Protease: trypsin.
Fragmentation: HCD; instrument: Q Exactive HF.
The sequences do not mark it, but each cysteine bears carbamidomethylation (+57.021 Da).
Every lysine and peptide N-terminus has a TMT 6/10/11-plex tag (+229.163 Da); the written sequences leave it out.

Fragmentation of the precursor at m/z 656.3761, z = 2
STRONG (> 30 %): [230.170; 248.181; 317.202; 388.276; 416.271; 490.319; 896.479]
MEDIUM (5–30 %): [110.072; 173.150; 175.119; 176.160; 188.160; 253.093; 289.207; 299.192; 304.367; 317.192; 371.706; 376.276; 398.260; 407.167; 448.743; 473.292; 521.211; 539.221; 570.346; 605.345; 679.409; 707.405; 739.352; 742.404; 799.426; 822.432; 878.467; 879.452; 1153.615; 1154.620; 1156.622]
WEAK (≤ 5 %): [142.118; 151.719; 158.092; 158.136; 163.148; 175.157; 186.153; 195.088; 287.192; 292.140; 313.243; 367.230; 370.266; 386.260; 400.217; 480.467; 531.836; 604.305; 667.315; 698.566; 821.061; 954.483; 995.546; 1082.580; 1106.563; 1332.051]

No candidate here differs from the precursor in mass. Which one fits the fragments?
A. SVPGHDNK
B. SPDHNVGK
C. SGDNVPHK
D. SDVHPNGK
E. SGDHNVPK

Best fit: A

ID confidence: 0.99
Peak assignments:
110.07	H immonium
195.09	internal GH
230.17	cleaved tag
253.09	internal HD
289.21	a1+
292.14	internal PGH
317.20	b1+
371.71	y4++
376.28	y1+
388.28	a2+
398.26	b2-H2O+
400.22	y5++
407.17	internal PGHD
416.27	b2+
448.74	y6++
473.29	y2-NH3+
490.32	y2+
521.21	internal PGHDN
570.35	b4+
605.35	y3+
679.41	a5+
707.41	b5+
742.40	y4+
799.43	y5+
822.43	b6+
878.47	y6-H2O+
879.45	y6-NH3+
896.48	y6+
995.55	y7+